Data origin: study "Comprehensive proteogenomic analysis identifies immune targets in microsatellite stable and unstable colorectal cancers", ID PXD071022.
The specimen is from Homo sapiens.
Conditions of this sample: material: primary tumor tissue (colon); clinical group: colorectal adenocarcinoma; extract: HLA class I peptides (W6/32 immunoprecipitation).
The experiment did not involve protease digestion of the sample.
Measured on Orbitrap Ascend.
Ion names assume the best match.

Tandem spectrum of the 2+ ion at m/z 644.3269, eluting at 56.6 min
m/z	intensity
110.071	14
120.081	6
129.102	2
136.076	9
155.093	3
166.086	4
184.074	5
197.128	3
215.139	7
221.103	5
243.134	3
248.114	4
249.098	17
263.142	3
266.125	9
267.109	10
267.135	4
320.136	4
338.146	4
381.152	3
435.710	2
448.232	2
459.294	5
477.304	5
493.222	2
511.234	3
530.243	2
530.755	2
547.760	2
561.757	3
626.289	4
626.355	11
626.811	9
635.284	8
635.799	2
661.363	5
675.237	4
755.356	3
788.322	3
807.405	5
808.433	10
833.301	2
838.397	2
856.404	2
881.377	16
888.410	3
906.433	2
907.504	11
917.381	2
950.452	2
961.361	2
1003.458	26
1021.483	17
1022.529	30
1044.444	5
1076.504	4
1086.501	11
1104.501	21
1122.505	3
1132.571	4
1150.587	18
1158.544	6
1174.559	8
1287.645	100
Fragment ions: 661.363 [y6]; 808.433 [y7]; 907.504 [y8]; 1022.529 [y9]; 1150.587 [y10]; 266.125 [b2]; 381.152 [b3]; 1132.571 [y10-18]; 248.114 [b2-18]; 249.098 [b2-17]; 1287.645 [parent]; 110.071 [immonium H]; 120.081 [immonium F]
Call: HQDVFSSAQRL (99%)
Modified residues: none; Formula: C55H86N18O18; Share of listed intensity explained: 45%; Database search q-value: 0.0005; Protein match: Laminin subunit gamma-2 (LAMC2, Q13753); Position in protein: 236-246; Neutral mass: 1286.639 Da; Order not shown by the fragments: S6-L11